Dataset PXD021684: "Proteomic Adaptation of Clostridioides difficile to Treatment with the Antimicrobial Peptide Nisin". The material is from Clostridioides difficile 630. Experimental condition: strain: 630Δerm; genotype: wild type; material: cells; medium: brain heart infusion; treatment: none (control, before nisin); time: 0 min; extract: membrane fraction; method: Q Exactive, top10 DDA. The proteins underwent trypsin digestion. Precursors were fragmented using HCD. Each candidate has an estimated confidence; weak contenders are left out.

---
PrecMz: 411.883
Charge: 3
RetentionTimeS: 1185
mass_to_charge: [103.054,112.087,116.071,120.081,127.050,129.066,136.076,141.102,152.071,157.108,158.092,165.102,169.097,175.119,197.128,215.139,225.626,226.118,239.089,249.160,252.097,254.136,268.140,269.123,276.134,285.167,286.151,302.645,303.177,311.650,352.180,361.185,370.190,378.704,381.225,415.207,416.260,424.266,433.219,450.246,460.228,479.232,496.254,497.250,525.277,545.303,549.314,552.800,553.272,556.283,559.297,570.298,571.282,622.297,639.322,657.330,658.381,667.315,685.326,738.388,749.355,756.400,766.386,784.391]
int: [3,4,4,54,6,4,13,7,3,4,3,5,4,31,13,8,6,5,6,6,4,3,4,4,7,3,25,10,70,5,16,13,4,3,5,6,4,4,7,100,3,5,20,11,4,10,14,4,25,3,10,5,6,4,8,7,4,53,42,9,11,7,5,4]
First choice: EIRDGNVFQR
P(correct): 0.99
Monoisotopic mass: 1232.6262 Da | Measured neutral mass: 1232.627 Da
Fragment annotation:
  175.12 y(1)
  303.18 y(2)
  450.25 y(3)
  225.63 y(3)²⁺
  549.31 y(4)
  496.25 y(8)²⁺
  552.80 y(9)²⁺
  571.28 b(5)
  685.33 b(6)
  784.39 b(7)
  157.11 y(1)-H2O
  158.09 y(1)-NH3
  285.17 y(2)-H2O
  433.22 y(3)-NH3
  352.18 y(6)-NH3²⁺
  381.23 b(3)-H2O
  553.27 b(5)-H2O
  667.32 b(6)-H2O
  766.39 b(7)-H2O
  215.14 a(2)
  657.33 a(6)
  756.40 a(7)
  276.13 internal FQ
  361.19 internal NVF
  112.09 imm. R-NH3
  120.08 imm. F